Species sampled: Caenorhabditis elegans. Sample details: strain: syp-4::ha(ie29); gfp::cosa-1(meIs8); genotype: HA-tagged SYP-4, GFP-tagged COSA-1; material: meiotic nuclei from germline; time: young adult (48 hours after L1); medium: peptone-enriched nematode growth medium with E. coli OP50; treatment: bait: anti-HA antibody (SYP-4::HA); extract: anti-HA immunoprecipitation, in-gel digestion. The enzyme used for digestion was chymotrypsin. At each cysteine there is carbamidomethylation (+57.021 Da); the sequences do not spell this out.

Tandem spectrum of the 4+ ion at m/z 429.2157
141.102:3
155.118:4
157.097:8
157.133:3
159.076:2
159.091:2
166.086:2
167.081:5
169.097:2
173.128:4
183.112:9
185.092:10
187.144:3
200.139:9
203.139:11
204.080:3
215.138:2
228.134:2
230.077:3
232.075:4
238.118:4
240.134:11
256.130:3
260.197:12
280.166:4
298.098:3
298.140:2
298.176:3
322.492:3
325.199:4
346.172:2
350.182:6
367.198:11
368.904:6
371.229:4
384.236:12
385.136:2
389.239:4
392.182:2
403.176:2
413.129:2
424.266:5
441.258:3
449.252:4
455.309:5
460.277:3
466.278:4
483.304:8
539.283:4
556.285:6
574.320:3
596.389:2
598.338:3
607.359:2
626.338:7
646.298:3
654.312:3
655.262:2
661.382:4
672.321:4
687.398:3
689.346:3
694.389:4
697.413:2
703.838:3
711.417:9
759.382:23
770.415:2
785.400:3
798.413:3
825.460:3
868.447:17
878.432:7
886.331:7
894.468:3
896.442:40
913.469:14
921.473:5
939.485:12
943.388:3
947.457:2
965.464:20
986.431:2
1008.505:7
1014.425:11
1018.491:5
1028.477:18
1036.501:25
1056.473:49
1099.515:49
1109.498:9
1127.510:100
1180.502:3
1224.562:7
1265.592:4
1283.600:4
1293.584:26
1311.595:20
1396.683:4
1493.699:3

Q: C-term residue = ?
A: Leucine or isoleucine, symbol L/I.

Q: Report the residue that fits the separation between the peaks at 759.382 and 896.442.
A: Observed difference: 137.060. Matching residue: histidine (H). Residue mass: 137.059.

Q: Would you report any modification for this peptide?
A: No reportable modification.

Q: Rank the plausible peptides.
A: IKDRMDHCAPSLSAL - 99%

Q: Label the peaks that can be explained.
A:
- y2, 203.139
- internal APS-H2O, 238.118
- internal APS, 256.130
- internal PSL-H2O, 280.166
- internal PSL, 298.176
- internal DRM, 403.176
- b12-H2O^2, 703.838
- b6, 759.382
- a7, 868.447
- b7-H2O, 878.432
- b7, 896.442
- a8, 1028.477
- b8, 1056.473
- a9, 1099.515
- b9-H2O, 1109.498
- b9, 1127.510
- b10, 1224.562
- a11, 1283.600
- b11-H2O, 1293.584
- b11, 1311.595
- b13-H2O, 1493.699

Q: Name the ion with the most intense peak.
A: The ion observed at m/z 1127.510 is b9. It represents the first 9 residues (IKDRMDHCA), charge 1+.